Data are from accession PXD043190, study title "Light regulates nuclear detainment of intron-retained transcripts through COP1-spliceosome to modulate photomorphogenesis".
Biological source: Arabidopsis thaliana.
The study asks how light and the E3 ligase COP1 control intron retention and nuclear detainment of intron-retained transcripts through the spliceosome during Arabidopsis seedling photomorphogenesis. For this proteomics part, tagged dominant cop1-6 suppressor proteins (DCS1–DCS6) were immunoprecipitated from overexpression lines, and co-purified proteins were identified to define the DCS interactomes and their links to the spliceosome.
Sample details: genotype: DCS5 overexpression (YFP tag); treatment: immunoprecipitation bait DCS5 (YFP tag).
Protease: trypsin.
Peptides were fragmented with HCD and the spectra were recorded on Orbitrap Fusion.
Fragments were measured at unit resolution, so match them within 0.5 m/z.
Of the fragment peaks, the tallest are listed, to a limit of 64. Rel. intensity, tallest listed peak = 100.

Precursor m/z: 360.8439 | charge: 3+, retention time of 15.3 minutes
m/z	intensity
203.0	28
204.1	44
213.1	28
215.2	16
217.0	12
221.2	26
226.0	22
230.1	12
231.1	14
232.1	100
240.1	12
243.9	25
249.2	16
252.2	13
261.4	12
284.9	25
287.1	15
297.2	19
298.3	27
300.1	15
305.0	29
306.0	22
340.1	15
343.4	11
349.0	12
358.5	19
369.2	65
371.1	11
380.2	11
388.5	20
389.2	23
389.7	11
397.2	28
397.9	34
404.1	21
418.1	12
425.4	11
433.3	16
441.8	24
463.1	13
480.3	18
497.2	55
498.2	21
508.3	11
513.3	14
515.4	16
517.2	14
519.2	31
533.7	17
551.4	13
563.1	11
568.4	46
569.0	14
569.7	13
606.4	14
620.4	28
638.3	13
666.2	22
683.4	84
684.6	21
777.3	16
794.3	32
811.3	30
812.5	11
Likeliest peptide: PTAQDAQHGR
How sure: 99%
Close rivals: -
Elemental formula: C43H69N17O16; Precursor mass error: -0.9 ppm; Intensity explained: 35%; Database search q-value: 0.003; Neutral mass: 1079.510 Da; Peptide ends: one end was not made by the enzyme
Peak assignments:
| m/z | ion |
|---|---|
| 232.1 | y2 |
| 284.9 | y5 2+ |
| 369.2 | y3 |
| 380.2 | b4-H2O |
| 425.4 | b8 2+ |
| 441.8 | y8 2+ |
| 480.3 | y4-NH3 |
| 497.2 | y4 |
| 498.2 | y4 13C |
| 513.3 | b5 |
| 568.4 | y5 |
| 683.4 | y6 |
| 811.3 | y7 |
| 812.5 | y7 13C |